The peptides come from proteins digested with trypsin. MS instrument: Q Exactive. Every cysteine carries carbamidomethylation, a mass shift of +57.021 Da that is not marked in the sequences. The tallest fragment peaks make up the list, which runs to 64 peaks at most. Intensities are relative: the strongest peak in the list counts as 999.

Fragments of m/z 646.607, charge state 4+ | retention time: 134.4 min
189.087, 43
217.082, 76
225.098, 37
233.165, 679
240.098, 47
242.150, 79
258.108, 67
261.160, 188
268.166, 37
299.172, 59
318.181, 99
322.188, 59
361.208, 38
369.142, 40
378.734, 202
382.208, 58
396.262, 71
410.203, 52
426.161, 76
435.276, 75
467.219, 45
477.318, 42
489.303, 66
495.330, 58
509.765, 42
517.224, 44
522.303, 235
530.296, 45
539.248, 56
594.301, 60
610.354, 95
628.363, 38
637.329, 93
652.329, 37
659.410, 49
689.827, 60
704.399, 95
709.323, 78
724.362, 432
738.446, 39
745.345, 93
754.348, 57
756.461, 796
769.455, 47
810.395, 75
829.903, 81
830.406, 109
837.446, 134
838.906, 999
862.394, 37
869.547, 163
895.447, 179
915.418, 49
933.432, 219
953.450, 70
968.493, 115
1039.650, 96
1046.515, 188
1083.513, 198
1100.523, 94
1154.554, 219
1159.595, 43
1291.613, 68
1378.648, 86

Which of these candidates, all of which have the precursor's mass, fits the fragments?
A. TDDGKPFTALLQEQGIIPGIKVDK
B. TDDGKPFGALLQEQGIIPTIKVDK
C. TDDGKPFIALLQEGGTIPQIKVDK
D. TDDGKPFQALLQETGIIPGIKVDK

Answer: A

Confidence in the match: secure
Labelled peaks:
  189.09 a(2)
  217.08 b(2)
  268.17 IPG internal
  299.17 QGI internal
  361.21 y(3)
  378.73 y(7)++
  396.26 PGIK internal
  435.28 y(8)++
  467.22 b(9)++
  489.30 y(4)
  495.33 PGIKV internal
  517.22 b(5)
  530.30 PFTAL internal
  610.35 PGIKVD internal
  659.41 y(6)
  704.40 y(13)-NH3++
  738.45 y(7)-H2O
  756.46 y(7)
  769.46 y(14)++
  862.39 b(8)
  869.55 y(8)
  915.42 b(9)-H2O
  933.43 b(9)
  1039.65 y(10)
  1046.52 b(10)
  1159.60 b(11)
Probably co-isolated: FLGLQSHADMISDSLFR [z=3] - b(2) 261.16, b(3) 318.18, y(2) 322.19, y(4) 522.30, y(5) 637.33, y(6) 724.36, y(7) 837.45, y(8) 968.49, y(9) 1083.51, b(10) 1100.52, y(10) 1154.55, y(11) 1291.61, y(12) 1378.65